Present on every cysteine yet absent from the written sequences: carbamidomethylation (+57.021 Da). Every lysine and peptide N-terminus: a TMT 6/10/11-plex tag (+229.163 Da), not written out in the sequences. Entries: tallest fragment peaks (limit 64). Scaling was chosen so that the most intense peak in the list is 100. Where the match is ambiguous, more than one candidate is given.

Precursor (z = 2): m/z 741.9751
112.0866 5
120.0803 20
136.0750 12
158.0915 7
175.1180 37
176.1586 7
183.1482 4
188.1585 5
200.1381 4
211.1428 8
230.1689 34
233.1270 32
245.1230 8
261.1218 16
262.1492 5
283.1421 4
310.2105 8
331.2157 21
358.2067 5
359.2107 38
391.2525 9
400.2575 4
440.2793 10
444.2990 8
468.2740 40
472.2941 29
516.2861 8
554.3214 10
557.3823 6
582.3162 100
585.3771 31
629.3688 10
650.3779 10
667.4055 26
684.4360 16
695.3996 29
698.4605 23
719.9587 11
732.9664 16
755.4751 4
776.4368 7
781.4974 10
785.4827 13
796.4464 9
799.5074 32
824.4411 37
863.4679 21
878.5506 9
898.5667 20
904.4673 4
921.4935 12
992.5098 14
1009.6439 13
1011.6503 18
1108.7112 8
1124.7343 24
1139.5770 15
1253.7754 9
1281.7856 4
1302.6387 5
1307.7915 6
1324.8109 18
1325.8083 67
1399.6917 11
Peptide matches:
1. ELLLTPLVISR (99%)
Formula: C66[13C]4H124N15[15N]O18; Backbone bonds with an ion: 9 of 10; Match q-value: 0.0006; Taxon: Nematostella vectensis; Order not fixed by the main ion series: P6-L7
Marked peaks: y1 (175.1180), y2 (262.1492), y6 (684.4360), y7 (785.4827), y8 (898.5667), y9 (1011.6503), y10 (1124.7343), b1 (359.2107), b2 (472.2941), b3 (585.3771), b4 (698.4605), b5 (799.5074), b7 (1009.6439), b8 (1108.7112), y1-17 (158.0915), y2-17 (245.1230), y3-17 (358.2067), y6-17 (667.4055), b5-18 (781.4974), b6-18 (878.5506), a1 (331.2157), a2 (444.2990), a3 (557.3823), precursor-18^2 (732.9664), PLV internal (310.2105), imm(R-17) (112.0866), whole tag (230.1689)

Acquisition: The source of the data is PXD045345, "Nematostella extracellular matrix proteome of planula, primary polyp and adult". Sample origin: Nematostella vectensis. Proteins were cut into peptides with trypsin. MS/MS acquired on Q Exactive.